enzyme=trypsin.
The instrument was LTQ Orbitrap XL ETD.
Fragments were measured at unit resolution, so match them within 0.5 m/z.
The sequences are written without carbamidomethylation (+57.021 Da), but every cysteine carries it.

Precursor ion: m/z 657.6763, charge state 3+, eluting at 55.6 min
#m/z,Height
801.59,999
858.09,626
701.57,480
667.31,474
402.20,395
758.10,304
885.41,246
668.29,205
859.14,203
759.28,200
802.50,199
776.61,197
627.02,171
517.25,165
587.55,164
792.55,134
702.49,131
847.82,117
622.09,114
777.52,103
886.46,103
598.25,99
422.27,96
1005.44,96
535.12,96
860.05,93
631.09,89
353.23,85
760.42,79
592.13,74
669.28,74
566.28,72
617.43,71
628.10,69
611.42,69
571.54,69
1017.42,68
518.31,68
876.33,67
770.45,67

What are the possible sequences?
QQISLDLREELEDVQR
Est. probability: 99%

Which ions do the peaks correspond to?
402.20 [y3], 517.25 [y4], 1017.42 [y8], 587.55 [y9++], 701.57 [y11++], 758.10 [y12++], 801.59 [y13++], 858.09 [y14++], 792.55 [y13-H2O++], 353.23 [b3-NH3], 667.31 [b6-H2O], 776.61 [b13-H2O++], 770.45 [a7], 518.31 [y4 13C]

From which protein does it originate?
Uncharacterized protein (TCDM_05355, V5BJ36), residues 334 to 349.